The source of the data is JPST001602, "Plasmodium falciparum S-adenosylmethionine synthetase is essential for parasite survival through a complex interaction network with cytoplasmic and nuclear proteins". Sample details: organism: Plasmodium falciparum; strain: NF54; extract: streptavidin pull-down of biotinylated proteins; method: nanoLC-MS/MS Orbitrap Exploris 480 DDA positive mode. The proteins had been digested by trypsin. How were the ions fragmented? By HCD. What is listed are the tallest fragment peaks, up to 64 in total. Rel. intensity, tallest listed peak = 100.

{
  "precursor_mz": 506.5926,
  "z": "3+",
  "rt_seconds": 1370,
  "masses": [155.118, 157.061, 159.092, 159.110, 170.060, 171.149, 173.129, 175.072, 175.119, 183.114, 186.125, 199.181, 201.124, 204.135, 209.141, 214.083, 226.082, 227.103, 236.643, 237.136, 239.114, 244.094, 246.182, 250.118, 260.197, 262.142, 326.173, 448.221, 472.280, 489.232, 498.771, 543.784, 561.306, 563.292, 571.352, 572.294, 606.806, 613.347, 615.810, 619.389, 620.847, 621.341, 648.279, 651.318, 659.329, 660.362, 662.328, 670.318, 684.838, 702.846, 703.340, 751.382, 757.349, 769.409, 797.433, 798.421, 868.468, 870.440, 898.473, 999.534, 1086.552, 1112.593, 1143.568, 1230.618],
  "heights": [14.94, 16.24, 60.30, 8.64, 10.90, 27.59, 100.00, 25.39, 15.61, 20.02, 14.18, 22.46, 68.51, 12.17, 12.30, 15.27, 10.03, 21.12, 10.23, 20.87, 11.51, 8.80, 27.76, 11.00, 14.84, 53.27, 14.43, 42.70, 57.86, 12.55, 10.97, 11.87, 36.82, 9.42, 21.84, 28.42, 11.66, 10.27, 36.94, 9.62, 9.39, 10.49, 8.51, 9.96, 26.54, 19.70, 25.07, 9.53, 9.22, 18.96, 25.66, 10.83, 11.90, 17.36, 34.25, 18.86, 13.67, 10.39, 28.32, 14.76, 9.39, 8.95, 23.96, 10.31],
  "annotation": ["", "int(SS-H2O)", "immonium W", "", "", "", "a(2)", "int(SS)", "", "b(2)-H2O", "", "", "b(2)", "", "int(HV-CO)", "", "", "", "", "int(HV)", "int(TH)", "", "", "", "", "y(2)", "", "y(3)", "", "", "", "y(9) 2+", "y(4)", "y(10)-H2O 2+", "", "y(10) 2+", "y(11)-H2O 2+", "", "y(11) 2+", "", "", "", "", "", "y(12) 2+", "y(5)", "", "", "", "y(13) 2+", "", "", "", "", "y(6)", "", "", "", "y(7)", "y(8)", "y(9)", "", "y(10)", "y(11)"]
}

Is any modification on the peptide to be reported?
None to report.

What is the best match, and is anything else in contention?
LSSSGSTTHVLWDK
Match probability: 0.99

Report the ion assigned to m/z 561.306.
The peak at m/z 561.306 is the ion y(4), which here means the last 4 residues (LWDK), charge 1+.

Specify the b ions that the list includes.
b2.

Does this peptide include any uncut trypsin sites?
Zero missed sites.

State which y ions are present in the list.
y2, y3, y4, y5, y6, y7, y8, y9, y10, y11, y12 and y13.